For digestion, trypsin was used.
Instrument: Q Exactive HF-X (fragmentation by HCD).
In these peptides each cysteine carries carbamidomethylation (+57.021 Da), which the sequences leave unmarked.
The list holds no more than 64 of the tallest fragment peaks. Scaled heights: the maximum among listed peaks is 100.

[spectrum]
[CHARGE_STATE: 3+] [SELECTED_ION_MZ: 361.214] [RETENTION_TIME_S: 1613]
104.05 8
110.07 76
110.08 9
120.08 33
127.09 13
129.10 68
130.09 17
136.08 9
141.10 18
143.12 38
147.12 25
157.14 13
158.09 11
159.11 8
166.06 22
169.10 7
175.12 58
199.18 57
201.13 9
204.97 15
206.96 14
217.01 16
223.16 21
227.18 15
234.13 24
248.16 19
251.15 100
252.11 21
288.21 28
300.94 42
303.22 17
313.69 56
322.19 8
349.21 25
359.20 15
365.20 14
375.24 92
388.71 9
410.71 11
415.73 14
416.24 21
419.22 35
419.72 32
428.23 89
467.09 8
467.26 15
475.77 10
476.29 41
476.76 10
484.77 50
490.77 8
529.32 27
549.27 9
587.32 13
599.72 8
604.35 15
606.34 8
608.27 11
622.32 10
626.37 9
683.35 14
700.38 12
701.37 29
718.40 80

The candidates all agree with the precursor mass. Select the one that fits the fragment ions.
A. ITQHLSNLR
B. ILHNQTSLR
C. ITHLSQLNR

Candidate B. Matching b and y ions: 3 for A, 10 for B and 2 for C.

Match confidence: 99%
Identified fragments: [(175.12, "y(1)"), (288.21, "y(2)"), (375.24, "y(3)"), (476.29, "y(4)"), (604.35, "y(5)"), (718.40, "y(6)"), (428.23, "y(7) 2+"), (484.77, "y(8) 2+"), (227.18, "b(2)"), (606.34, "b(5)"), (158.09, "y(1)-NH3"), (587.32, "y(5)-NH3"), (700.38, "y(6)-H2O"), (701.37, "y(6)-NH3"), (419.22, "y(7)-H2O 2+"), (419.72, "y(7)-NH3 2+"), (475.77, "y(8)-H2O 2+"), (388.71, "b(7)-H2O 2+"), (199.18, "a(2)"), (201.13, "SL internal"), (223.16, "LH-CO internal"), (251.15, "LH internal"), (252.11, "HN internal"), (365.20, "LHN internal"), (110.07, "immonium H")]